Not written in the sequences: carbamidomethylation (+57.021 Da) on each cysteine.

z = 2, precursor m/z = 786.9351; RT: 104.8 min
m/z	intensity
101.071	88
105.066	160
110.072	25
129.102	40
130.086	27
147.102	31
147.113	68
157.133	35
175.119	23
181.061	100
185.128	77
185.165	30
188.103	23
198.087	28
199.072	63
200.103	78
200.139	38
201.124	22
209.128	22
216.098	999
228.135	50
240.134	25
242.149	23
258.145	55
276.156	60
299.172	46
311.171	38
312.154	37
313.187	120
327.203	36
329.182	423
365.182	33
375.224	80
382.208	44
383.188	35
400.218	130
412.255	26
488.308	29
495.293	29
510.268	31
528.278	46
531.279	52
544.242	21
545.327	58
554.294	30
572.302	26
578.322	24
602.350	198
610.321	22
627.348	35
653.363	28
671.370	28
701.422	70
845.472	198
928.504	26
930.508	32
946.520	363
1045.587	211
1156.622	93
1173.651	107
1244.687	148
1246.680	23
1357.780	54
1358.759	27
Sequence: SQLAQVTGSVGGLVEK
Confidence in the match: 99%
Mods: none; Calculated monoisotopic mass: 1571.8519 Da; Explained intensity: 85%; Bond coverage: 13 of 15; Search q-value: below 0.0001; Protein's organism: Chlamydomonas reinhardtii; Neutral mass: 1571.856 Da; Residues whose order the peaks leave open: S1-Q2, G8-S9
What each peak is: b2+ at 216.10, b3+ at 329.18, y10+ at 946.52, y11+ at 1045.59, y9+ at 845.47, y6+ at 602.35, y13+ at 1244.69, b4+ at 400.22, int(QLA) at 313.19, y12+ at 1173.65, y12-NH3+ at 1156.62, imm(Q) at 101.07, y3+ at 375.22, int(AQ) at 200.10, int(LA) at 185.13, y7+ at 701.42, y1+ at 147.11, b2-NH3+ at 199.07, y2+ at 276.16, y5+ at 545.33, y2-H2O+ at 258.15, y14+ at 1357.78, int(QV) at 228.14, b5+ at 528.28, int(AQV) at 299.17, b4-H2O+ at 382.21, y1-H2O+ at 129.10, b3-H2O+ at 311.17, int(QV-CO) at 200.14, b3-NH3+ at 312.15, int(VGGL) at 327.20, int(LA-CO) at 157.13, b6+ at 627.35, b5-H2O+ at 510.27, y4+ at 488.31, b2-H2O+ at 198.09, y1-NH3+ at 130.09, y10-H2O+ at 928.50, int(LAQV) at 412.26, y12-H2O++ at 578.32, int(QL) at 242.15, a2+ at 188.10, int(VT) at 201.12, b6-NH3+ at 610.32

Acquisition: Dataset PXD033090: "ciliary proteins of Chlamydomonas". The sample derives from Chlamydomonas reinhardtii. Sample conditions: strain: 21gr (CC-1690, mt+); genotype: wild type; material: cilia. The enzyme used for digestion was trypsin. The measurements used Q Exactive HF as the mass spectrometer and HCD for fragmentation.